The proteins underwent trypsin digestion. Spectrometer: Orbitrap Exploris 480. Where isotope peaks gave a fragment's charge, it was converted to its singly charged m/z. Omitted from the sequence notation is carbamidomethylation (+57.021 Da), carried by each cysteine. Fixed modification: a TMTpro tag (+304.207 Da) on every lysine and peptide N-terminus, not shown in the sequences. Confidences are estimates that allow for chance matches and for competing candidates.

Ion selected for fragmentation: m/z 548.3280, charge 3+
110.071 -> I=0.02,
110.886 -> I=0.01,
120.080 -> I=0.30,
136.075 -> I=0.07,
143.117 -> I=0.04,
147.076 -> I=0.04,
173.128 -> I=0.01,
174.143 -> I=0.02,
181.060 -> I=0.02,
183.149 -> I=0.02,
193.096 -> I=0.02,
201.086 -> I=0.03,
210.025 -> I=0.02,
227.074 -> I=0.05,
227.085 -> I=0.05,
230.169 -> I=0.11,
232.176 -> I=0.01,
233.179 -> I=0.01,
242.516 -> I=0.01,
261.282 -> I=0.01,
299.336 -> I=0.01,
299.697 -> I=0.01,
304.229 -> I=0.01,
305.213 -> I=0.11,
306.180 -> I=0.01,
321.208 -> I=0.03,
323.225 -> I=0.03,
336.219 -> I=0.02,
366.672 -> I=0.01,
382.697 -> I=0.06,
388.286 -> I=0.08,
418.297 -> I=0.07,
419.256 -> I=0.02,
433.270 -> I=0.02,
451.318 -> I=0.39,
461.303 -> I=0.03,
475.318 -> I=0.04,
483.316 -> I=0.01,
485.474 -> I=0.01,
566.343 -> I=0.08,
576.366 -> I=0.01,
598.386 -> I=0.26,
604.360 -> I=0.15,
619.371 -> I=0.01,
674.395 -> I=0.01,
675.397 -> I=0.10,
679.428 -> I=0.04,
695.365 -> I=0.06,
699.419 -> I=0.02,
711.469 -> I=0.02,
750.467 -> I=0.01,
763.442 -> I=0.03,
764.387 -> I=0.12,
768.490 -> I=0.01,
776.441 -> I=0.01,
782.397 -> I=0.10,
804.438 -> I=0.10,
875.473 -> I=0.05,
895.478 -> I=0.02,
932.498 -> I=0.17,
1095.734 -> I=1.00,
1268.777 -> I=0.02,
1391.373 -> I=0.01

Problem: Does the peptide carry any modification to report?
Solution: Negative.

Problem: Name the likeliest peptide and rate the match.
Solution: LGEAEAGIFK
How sure: 99%
Lower-ranked matches: none

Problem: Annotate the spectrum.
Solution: 120.08 [imm F] | 299.70 [y2++] | 305.21 [cleaved tag] | 418.30 [b1+] | 451.32 [y1+] | 475.32 [b2+] | 576.37 [a3+] | 598.39 [y2+] | 604.36 [b3+] | 675.40 [b4+] | 711.47 [y3+] | 768.49 [y4+] | 776.44 [a5+] | 804.44 [b5+] | 875.47 [b6+] | 932.50 [b7+]

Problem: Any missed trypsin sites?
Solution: No.